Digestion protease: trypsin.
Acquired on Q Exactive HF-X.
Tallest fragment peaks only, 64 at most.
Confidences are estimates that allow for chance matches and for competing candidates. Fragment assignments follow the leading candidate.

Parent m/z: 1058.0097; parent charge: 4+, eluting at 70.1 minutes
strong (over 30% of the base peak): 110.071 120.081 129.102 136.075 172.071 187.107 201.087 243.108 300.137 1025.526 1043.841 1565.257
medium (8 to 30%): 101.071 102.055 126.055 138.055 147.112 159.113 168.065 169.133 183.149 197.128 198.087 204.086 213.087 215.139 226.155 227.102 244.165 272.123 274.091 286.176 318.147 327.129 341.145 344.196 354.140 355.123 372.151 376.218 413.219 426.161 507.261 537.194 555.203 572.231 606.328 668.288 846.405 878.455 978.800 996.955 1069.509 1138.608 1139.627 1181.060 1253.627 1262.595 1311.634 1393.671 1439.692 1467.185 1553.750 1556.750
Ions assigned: no assignments
Interpretation: none found
Neutral mass: 4228.010 Da